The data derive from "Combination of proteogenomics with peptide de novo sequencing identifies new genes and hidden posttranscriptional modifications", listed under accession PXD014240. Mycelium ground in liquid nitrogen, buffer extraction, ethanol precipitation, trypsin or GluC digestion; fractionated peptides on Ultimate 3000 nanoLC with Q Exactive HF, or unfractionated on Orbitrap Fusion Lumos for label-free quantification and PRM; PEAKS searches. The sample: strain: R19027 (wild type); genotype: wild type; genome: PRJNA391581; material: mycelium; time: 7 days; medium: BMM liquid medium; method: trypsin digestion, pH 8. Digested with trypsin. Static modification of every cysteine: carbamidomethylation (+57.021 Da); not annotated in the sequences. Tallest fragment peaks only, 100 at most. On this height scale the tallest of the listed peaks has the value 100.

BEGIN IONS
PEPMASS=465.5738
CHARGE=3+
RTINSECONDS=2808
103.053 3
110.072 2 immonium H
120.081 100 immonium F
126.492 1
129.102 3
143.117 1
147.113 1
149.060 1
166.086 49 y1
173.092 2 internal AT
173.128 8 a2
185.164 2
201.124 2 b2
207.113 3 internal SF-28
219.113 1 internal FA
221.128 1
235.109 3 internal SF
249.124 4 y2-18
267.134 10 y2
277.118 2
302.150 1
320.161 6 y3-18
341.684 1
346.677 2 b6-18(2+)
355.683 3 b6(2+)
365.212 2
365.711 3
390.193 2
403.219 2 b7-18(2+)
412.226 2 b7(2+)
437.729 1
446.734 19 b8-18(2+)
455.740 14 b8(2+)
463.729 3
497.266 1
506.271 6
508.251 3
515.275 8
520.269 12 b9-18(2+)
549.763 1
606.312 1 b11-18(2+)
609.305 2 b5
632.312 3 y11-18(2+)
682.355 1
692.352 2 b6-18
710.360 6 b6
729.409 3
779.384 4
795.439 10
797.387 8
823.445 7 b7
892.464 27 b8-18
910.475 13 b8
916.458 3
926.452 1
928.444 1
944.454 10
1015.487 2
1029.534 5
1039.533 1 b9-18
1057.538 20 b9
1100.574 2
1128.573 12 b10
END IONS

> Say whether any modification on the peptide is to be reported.
Modifications to report: none.

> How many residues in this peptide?
Its length is 12 residues.

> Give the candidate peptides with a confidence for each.
1. ISHRDTLSFATF: 99%

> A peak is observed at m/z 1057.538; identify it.
At m/z 1057.538: b9, corresponding to the first 9 residues (ISHRDTLSF), charge 1+.

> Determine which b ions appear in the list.
b2, b5, b6, b7, b8, b9 and b10.

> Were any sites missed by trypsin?
Cleavage did not occur after R4; the total is 1.

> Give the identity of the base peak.
For m/z 120.081, the assignment is immonium F: the immonium ion of phenylalanine.